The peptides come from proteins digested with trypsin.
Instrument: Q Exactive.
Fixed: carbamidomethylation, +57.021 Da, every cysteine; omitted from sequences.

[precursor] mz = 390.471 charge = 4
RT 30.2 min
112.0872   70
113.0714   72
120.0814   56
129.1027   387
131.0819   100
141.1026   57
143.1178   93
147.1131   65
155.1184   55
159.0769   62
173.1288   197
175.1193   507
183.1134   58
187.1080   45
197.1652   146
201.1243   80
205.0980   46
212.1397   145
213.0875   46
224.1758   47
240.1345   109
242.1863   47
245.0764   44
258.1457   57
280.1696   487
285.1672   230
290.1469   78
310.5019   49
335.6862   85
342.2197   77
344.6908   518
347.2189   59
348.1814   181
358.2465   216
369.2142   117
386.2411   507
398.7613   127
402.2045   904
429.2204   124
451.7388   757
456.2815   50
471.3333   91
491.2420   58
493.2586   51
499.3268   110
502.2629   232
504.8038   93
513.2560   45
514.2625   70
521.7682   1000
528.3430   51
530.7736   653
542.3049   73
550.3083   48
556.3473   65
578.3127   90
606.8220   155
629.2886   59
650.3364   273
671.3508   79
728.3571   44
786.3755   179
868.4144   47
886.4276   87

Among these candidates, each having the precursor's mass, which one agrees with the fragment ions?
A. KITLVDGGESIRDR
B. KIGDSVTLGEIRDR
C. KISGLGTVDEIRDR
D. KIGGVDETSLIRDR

C, KISGLGTVDEIRDR.

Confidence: 99%
Assignments: 175.1193: y1, 290.1469: y2, 280.1696: y4^2, 344.6908: y5^2, 402.2045: y6^2, 451.7388: y7^2, 502.2629: y8^2, 530.7736: y9^2, 242.1863: b2, 386.2411: b4, 499.3268: b5, 556.3473: b6, 429.2204: y3-NH3, 542.3049: y4-NH3, 671.3508: y5-NH3, 335.6862: y5-H2O^2, 786.3755: y6-NH3, 493.2586: y8-H2O^2, 521.7682: y9-H2O^2, 578.3127: y10-H2O^2, 606.8220: y11-H2O^2, 650.3364: y12-H2O^2, 224.1758: b2-H2O, 369.2142: b4-NH3, 358.2465: a4, 471.3333: a5, 131.0819: internal GT-CO, 159.0769: internal GT, 173.1288: internal IS-CO, 183.1134: internal IS-H2O, 201.1243: internal IS, 240.1345: internal ISG-H2O, 245.0764: internal DE, 258.1457: internal ISG, 514.2625: internal DEIR, 112.0872: R-NH3 immonium